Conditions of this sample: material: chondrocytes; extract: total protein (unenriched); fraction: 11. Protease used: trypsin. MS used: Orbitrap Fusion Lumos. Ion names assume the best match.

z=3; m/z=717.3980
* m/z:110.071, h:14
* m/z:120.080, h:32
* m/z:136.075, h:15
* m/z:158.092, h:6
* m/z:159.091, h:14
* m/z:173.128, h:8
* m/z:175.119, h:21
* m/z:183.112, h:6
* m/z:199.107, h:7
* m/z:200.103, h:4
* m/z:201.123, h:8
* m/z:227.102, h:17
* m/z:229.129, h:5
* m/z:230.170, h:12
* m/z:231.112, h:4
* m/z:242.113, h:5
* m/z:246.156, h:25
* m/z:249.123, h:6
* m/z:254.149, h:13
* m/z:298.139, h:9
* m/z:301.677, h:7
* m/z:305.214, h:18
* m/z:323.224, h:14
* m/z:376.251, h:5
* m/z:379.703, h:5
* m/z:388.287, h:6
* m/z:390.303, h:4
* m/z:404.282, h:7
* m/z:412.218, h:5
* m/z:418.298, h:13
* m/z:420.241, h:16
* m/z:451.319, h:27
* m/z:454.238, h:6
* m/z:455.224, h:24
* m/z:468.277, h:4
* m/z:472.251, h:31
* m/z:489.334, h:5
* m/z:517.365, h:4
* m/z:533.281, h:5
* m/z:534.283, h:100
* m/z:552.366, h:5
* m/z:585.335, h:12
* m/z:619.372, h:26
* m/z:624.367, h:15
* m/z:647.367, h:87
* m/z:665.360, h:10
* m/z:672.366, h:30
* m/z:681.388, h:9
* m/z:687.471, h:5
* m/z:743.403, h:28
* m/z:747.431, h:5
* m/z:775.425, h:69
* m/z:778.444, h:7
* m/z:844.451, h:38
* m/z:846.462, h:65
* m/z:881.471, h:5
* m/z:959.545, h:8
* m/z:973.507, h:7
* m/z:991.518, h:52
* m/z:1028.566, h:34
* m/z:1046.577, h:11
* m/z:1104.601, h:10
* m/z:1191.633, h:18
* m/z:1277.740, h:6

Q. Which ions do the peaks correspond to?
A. y1 +R 175.119 | y2 +A 246.156 | y4 +PE 472.251 | y5 +L 585.335 | y6 +S 672.366 | y7 +A 743.403 | y8 +T 844.451 | y9 +F 991.518 | y10 +I 1104.601 | y11 +S 1191.633 | b1 +(+304.21)-D 420.241 | b2 +N 534.283 | b3 +I 647.367 | b4 +Q 775.425 | b5 +A 846.462 | b6 +L 959.545 | b7 +S 1046.577 | y1-NH3 158.092 | y2-NH3 229.129 | y4-H2O 454.238 | y4-NH3 455.224 | y9-H2O 973.507 | b7-H2O 1028.566 | a3 619.372 | a4 747.431 | LS-CO internal 173.128 | LS-H2O internal 183.112 | PE-CO internal 199.107 | QA internal 200.103 | LS internal 201.123 | PE internal 227.102 | FT-H2O internal 231.112 | FT internal 249.123 | PEA internal 298.139 | immonium F 120.080 | tag ion 305.214

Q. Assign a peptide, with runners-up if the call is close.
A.
#1 (+304.21)-DNIQALSIFTASLPEAR | 99%

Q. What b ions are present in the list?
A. b1, b2, b3, b4, b5, b6 and b7.

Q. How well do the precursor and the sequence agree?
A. The error is +0.8 ppm relative to the theoretical m/z of 717.3974.

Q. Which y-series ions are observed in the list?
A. y1, y2, y4, y5, y6, y7, y8, y9, y10 and y11.

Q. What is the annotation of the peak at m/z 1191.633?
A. The peak at m/z 1191.633 is assigned to y11, which represents the last 11 residues (SIFTASLPEAR), charge 1+.